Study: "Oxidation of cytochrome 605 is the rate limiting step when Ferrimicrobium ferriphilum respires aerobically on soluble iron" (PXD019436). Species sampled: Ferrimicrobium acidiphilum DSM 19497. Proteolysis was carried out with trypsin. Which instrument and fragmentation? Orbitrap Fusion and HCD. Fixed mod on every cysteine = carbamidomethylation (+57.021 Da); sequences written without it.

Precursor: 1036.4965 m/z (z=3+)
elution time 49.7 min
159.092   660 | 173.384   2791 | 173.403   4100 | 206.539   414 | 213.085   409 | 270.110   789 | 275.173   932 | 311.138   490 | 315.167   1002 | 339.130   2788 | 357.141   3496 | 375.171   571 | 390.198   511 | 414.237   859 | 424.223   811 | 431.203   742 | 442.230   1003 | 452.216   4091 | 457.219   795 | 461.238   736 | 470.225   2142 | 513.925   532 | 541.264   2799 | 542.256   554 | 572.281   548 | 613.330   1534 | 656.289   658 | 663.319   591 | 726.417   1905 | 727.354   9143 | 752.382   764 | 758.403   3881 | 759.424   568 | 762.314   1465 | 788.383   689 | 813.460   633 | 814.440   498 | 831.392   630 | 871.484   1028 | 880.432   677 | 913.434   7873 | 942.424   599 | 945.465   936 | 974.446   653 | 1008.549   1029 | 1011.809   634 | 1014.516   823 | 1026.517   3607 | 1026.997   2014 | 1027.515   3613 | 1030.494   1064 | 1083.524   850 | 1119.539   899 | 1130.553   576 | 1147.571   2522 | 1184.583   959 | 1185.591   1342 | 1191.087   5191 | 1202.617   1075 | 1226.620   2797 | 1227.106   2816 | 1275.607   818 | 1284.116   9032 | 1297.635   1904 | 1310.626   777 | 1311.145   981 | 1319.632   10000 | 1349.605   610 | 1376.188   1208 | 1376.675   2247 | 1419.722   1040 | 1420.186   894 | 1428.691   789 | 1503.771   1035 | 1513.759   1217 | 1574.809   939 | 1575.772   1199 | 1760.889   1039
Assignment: (fo)-ANGSIANASGALYEWAGGYAFHLPTVADAGK
Confidence: tentative
Observed mass: 3106.468 Da
Ion assignments: W immonium = 159.092 | y3+ = 275.173 | y4+ = 390.198 | y5+ = 461.238 | b6+ = 542.256 | b7+ = 656.289 | y15++ = 752.382 | y8+ = 758.403 | y9+ = 871.484 | b11+ = 942.424 | y18++ = 945.465 | y10+ = 1008.549 | y19++ = 1026.997 | precursor-H2O+++ = 1030.494 | y20++ = 1083.524 | y22++ = 1147.571 | y23++ = 1191.087 | y24++ = 1226.620 | y26-NH3++ = 1310.626 | y15+ = 1503.771 | y16+ = 1574.809 | y17+ = 1760.889